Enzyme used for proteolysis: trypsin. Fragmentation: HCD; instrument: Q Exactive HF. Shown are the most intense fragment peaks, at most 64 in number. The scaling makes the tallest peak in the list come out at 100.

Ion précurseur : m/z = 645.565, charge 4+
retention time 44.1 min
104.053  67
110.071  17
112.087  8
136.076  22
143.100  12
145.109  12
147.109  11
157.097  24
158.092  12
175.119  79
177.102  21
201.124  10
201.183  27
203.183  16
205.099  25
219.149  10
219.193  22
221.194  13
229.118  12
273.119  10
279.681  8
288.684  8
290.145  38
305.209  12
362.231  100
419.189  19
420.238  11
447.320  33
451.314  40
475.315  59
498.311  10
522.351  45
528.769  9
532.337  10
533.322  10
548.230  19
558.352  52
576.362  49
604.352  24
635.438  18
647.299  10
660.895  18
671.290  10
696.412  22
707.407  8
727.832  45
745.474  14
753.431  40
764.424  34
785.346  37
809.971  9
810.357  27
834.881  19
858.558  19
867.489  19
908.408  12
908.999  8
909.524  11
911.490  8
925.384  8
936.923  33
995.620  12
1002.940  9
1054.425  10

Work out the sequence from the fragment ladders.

The precursor is at m/z 645.565, its charge is 4+, and its neutral mass is 2578.231 Da.

y ladder from the C-terminus, baseline water + proton = 19.018:
y1 175.119: +156.101 = R
y2 290.145: +115.026 = D
y3 419.189: +129.044 = E
y4 548.230: +129.041 = E
y5 647.299: +99.069 = V
y6 810.357: +163.058 = Y
y7 925.384: +115.027 = D
y8 1054.425: +129.041 = E
Mass difference, last y ion to MH+: 1524.81 = an unread stretch

For the b series, read from the N-terminus and start from a proton (1.007):
b1 362.231: +361.224 = G with the terminal +304.21
b2 475.315: +113.084 = L/I
b3 576.362: +101.047 = T
b4 707.407: +131.045 = M
b5 764.424: +57.017 = G
b6 911.490: +147.066 = F

The complement of y 1054.425 lies 614.33 from b 911.490: an unread stretch

The steps fix [iTRAQ8plex]-GLTMGF[gap 614.33]EDYVEEDR, where a mass stands for residues that they leave open. L is written for L/I.

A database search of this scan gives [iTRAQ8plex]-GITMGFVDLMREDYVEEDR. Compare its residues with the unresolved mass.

VDLMR weighs 614.321, for the gap of 614.33.
Whole peptide: calculated 2578.235 Da, measured 2578.231.

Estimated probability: 99%
Fragment ions: 362.231 = b1+, 175.119 = y1+, 104.053 = Imm-M, 475.315 = b2+, 558.352 = b3-H2O+, 576.362 = b3+, 727.832 = y11++, 290.145 = y2+, 785.346 = y12++, 764.424 = b5+, 936.923 = y15++, 447.320 = a2+, 810.357 = y6+, 205.099 = GF internal, 136.076 = Imm-Y, 177.102 = GF-CO internal, 419.189 = y3+, 548.230 = y4+, 834.881 = y13++, 305.209 = whole tag, 908.408 = y14++, 158.092 = y1-NH3+, 229.118 = DL internal, 671.290 = y10++, 273.119 = y2-NH3+, 1054.425 = y8+, 647.299 = y5+, 201.124 = DL-CO internal, 707.407 = b4+, 911.490 = b6+, 112.087 = Imm-R-NH3, 925.384 = y7+